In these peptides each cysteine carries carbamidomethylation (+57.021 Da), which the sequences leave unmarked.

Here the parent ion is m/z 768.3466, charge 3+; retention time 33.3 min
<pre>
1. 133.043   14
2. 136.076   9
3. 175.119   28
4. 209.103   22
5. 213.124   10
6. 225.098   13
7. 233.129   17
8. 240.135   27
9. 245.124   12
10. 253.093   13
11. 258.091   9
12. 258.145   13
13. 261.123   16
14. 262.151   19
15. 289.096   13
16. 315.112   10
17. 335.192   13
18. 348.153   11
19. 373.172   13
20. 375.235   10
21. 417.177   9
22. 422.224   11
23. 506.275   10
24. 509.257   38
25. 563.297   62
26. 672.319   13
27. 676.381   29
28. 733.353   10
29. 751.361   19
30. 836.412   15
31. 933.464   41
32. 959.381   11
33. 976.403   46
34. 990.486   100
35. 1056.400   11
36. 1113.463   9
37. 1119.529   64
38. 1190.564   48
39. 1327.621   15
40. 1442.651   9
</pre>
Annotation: 175.119 = y1; 262.151 = y2; 375.235 = y3; 506.275 = y4; 563.297 = y5; 676.381 = y6; 836.412 = y7; 933.464 = y8; 990.486 = y9; 1119.529 = y10; 1190.564 = y11; 1327.621 = y12; 1442.651 = y13; 258.145 = b2; 373.172 = b3; 976.403 = b8; 1113.463 = b9; 245.124 = y2-NH3; 240.135 = b2-H2O; 959.381 = b8-NH3; 209.103 = internal-HA; 225.098 = internal-DH-CO; 253.093 = internal-DH; 258.091 = internal-PC; 289.096 = internal-CQ; 315.112 = internal-GPC; 672.319 = internal-PCLGMI; 133.043 = imm(C(cam))
Best candidate: KEDSCQLDHAEGPCLGMISR
Match confidence: 99%
Formula: C92H151N29O34S3
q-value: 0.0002
Protein: Protein AMBP (AMBP, A0A5F5PEG5)
Position in protein: 227-246
Species: Equus caballus
Stretches of unproven order: K1-E2, S4-L7

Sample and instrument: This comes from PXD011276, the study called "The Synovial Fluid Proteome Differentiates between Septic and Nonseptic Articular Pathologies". Organism of origin: Equus caballus. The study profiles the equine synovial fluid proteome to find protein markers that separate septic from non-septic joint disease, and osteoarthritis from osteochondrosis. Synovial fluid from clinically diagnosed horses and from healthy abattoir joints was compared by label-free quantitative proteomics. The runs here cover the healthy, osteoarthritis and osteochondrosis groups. Sample details: material: synovial fluid; health: osteochondrosis; extract: ProteoMiner low-abundance protein enrichment, on-bead tryptic digest. Digested with trypsin. Mass spectrometer: Q Exactive.